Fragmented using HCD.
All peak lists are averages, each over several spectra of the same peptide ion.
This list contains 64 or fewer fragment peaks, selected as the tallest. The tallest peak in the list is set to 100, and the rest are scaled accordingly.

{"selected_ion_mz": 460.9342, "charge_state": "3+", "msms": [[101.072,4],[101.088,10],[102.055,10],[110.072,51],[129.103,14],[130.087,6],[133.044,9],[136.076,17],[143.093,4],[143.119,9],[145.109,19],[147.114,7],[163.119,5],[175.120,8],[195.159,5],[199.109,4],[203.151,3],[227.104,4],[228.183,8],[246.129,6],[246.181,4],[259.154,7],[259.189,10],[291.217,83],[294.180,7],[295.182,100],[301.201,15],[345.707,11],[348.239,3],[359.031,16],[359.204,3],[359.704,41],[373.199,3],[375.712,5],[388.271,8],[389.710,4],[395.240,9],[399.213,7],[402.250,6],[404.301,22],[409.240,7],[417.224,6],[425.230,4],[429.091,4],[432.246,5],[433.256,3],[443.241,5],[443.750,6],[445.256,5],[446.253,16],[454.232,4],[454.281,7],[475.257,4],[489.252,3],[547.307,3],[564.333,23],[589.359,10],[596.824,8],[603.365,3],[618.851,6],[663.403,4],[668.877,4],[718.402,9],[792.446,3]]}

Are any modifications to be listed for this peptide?
Yes, list an iTRAQ 4-plex tag on the N-terminus, an iTRAQ 4-plex tag on K1, carbamidomethylation on C6 and an iTRAQ 4-plex tag on K8.

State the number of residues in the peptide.
The peptide is 8 residues long.

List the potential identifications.
#1 (itraq4)-K(itraq4)GDEVC(cam)IK(itraq4) (0.99)

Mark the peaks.
imm E (102.055) | imm C(cam) (133.044) | intact tag (145.109) | y1 (291.217) | b3++ (295.182) | b4++ (359.704) | internal VC(cam)I (373.199) | y2 (404.301) | b5++ (409.240) | b6++ (489.252) | y3-NH3 (547.307) | y3 (564.333) | b3 (589.359) | y4 (663.403) | b4 (718.402) | y5 (792.446)

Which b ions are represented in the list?
b3, b4, b5 and b6.

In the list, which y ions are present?
y1, y2, y3, y4 and y5.